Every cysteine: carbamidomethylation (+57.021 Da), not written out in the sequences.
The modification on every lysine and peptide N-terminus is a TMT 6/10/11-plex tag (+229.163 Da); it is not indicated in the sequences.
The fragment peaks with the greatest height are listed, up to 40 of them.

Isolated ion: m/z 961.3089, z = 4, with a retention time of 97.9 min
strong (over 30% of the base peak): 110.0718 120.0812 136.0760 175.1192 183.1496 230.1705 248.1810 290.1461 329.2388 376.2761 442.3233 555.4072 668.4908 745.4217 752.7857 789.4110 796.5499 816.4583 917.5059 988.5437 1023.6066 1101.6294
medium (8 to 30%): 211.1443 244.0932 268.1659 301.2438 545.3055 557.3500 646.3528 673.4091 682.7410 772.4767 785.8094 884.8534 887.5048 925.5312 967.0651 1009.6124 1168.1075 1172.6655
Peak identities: {"immonium H": 110.07, "y1": 175.12, "internal PI-CO": 183.15, "internal PI": 211.14, "tag ion": 230.17, "internal PIG": 268.17, "a1": 301.24, "b1": 329.24, "b2": 442.32, "y5": 545.31, "b3": 555.41, "y6": 646.35, "b4": 668.49, "b17³⁺": 682.74, "y7": 745.42, "b19³⁺": 752.79, "b20³⁺": 785.81, "b5": 796.55, "y8": 816.46, "y9": 917.51, "b16²⁺": 967.07, "y10": 988.54, "b17²⁺": 1023.61, "y11": 1101.63, "y12": 1172.67}
Suggested sequence: VLIIQPIGAIEQHGPHLPLVVDTAIATAVTGEALR
Est. probability: 99%
Mass error: +0.8 ppm
Intensity explained: 66%
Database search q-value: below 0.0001
Precursor neutral mass: 3841.206 Da

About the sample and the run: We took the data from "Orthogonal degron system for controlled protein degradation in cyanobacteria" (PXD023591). The biological material was derived from Synechococcus elongatus PCC 7942 = FACHB-805. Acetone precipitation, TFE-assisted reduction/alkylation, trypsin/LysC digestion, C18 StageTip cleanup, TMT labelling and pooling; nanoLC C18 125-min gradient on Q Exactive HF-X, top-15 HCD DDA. Conditions of this sample: strain: PCC 7942; method: TMT labelling, nanoLC-MS/MS Q Exactive HF-X, HCD DDA; mixed conditions: uninduced, 2 h induced, 4 h induced degron system (3 replicates each). The protease here was trypsin.